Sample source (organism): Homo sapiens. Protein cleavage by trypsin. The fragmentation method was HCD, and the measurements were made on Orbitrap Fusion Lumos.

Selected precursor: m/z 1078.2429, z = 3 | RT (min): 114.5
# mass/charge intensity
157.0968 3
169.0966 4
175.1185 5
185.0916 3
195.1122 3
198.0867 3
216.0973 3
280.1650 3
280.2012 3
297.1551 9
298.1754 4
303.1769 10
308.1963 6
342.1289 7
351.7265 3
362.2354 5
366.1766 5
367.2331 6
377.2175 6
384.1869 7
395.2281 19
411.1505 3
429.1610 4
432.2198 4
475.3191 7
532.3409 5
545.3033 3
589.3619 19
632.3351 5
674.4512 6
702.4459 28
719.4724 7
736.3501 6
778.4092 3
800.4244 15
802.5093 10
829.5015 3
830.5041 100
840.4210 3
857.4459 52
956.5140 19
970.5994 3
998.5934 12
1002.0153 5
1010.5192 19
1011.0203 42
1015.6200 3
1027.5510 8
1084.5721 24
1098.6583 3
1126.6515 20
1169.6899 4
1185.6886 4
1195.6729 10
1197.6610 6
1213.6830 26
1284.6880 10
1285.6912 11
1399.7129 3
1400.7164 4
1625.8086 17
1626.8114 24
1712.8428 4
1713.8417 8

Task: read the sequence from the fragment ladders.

The neutral mass calculated from the precursor m/z 1078.2429 and charge 3+ is 3231.707 Da.

y ladder from the C-terminus, baseline water + proton = 19.018:
y1 175.1185: +156.1007 = R
y2 303.1769: +128.0584 = Q
y3 432.2198: +129.0429 = E
y4 545.3033: +113.0835 = L/I
y5 632.3351: +87.0318 = S
y7 800.4244: +168.0893 = possibly A + P
y8 857.4459: +57.0215 = G
y9 956.5140: +99.0681 = V
y10 1027.5510: +71.0370 = A
y11 1084.5721: +57.0211 = G
y12 1197.6610: +113.0889 = L/I
y13 1284.6880: +87.0270 = S
y14 1399.7129: +115.0249 = D
y16 1625.8086: +226.0957 = possibly E + P
y17 1712.8428: +87.0342 = S
From the last y ion up to MH+: 1519.87 = a gap, left open

The b-ion series, read from the N-terminus, with a start of 1.007 (one proton):
b1 362.2354: +361.2281 = G with the terminal +304.21
b2 475.3191: +113.0837 = L/I
b3 532.3409: +57.0218 = G
b4 589.3619: +57.0210 = G
b5 702.4459: +113.0840 = L/I
b6 830.5041: +128.0582 = Q
b8 998.5934: +168.0893 = possibly A + P
b9 1126.6515: +128.0581 = Q
b10 1213.6830: +87.0315 = S

Joining the ladders at b 1213.6830 and y 1712.8428: 307.20 = a gap, left open

That gives [TMTpro]-GLGGLQ<gap 168.0893>QS<gap 307.20>S<gap 226.0957>DSLGAVG<gap 168.0893>SLEQR; these steps do not settle the rest. Leu and Ile weigh the same, so both are written L.

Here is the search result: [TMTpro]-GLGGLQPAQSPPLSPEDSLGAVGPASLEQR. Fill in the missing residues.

168.0893 Da is PA, whose residues add up to 168.090.
307.20 Da is PPL, whose residues add up to 307.190.
226.0957 Da is PE, whose residues add up to 226.095.
168.0893 Da is PA, whose residues add up to 168.090.
The whole peptide comes to 3231.706 Da, against 3231.707 measured.

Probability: 99%
Assigned peaks: 157.0968 int(VG), 169.0966 int(PA), 175.1185 y1, 185.0916 int(SP), 195.1122 int(PP), 198.0867 int(QS-H2O), 216.0973 int(QS), 280.1650 int(PLS-H2O), 297.1551 int(QPA), 298.1754 int(PLS), 303.1769 y2, 308.1963 int(PPL), 342.1289 int(PED), 362.2354 b1, 384.1869 int(PAQS), 395.2281 int(SPPL), 429.1610 int(SPED), 432.2198 y3, 475.3191 b2, 532.3409 b3, 545.3033 y4, 589.3619 b4, 632.3351 y5, 674.4512 a5, 702.4459 b5, 800.4244 y7, 802.5093 a6, 830.5041 b6, 840.4210 y8-NH3, 857.4459 y8, 956.5140 y9, 970.5994 a8, 998.5934 b8, 1010.5192 y20²⁺, 1011.0203 y20²⁺ iso1, 1027.5510 y10, 1084.5721 y11, 1098.6583 a9, 1126.6515 b9, 1185.6886 a10, 1195.6729 b10-H2O, 1197.6610 y12, 1213.6830 b10, 1284.6880 y13, 1285.6912 y13 iso1, 1399.7129 y14, 1400.7164 y14 iso1, 1625.8086 y16, 1626.8114 y16 iso1, 1712.8428 y17